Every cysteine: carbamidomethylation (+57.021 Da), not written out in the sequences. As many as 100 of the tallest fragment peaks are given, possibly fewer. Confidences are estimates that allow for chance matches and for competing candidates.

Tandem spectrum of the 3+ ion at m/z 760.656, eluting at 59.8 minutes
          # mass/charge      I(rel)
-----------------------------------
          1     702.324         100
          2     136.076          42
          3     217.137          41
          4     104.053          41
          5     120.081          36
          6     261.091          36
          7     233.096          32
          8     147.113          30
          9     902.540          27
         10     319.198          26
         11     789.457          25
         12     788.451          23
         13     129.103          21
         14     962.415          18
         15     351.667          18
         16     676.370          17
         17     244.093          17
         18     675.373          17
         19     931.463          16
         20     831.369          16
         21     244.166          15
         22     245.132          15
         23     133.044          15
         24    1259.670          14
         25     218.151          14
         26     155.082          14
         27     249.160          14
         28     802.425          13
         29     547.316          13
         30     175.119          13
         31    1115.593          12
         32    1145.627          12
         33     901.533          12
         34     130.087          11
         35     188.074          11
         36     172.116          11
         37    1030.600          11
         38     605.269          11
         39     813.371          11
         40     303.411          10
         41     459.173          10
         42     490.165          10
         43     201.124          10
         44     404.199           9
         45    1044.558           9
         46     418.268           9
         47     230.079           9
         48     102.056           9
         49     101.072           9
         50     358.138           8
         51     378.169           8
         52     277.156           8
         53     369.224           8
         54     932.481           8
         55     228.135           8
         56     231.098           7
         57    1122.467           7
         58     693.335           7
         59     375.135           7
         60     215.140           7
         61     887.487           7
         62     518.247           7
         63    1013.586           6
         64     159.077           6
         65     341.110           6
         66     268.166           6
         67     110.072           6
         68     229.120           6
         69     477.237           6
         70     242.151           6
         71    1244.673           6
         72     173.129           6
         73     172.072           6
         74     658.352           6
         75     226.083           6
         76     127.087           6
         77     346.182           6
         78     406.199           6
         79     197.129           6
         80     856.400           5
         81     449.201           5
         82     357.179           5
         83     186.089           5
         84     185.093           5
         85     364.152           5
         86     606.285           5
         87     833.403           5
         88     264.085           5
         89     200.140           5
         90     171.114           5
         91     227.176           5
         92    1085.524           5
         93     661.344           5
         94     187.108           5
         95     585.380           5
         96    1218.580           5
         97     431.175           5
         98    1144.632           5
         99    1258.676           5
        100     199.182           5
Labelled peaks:
mz,ion
147.11,y_1
244.17,y_2
404.20,y_3
518.25,y_4
605.27,y_5
702.32,y_6
351.67,y_6++
831.37,y_7
962.42,y_8
245.13,b_2
346.18,b_3
693.34,b_6
856.40,b_7
129.10,y_1-H2O
130.09,y_1-NH3
813.37,y_7-H2O
217.14,a_2
378.17,internal TEF
102.06,imm E
104.05,imm M
120.08,imm F
133.04,imm C(cam)
136.08,imm Y
Top hit: MITEFAYGTGSCMEPSNCPK (secure, 99%)
Molecular formula: C95H146N24O33S4; Theoretical neutral mass: 2278.9367 Da; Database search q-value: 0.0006; Residues whose order the peaks leave open: M1-I2, E4-A6, G8-C12

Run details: Species in the dataset: Homo sapiens and Mus musculus. The digest was prepared with trypsin. Peptides were fragmented with HCD.